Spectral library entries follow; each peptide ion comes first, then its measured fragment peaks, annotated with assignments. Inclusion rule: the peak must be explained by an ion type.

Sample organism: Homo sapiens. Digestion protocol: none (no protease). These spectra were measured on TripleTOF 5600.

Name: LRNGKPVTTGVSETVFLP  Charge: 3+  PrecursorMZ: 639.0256
  (116.071, 21%) (y(1))
  (120.080, 14%) (imm(F))
  (562.340, 7%) (b(11)^2+)
  (711.895, 22%) (b(14)-18^2+)
  (720.895, 30%) (b(14)^2+)
  (770.424, 44%) (b(15)^2+)
  (843.971, 26%) (b(16)^2+)
  (891.510, 9%) (b(17)-18^2+)
  (900.511, 30%) (b(17)^2+)
  (949.550, 6%) (b(9)-18)
  (967.569, 6%) (b(9))
  (1024.589, 15%) (b(10))
  (1049.560, 7%) (y(10))
  (1095.675, 6%) (a(11))
  (1123.669, 14%) (b(11))
  (1210.696, 6%) (b(12))
  (1339.730, 8%) (b(13))
  (1422.784, 32%) (b(14)-18)
  (1440.798, 13%) (b(14))
  (1521.833, 18%) (b(15)-18)
  (1539.872, 68%) (b(15))
  (1686.918, 100%) (b(16))
  (1800.002, 48%) (b(17))
P(correct): 99%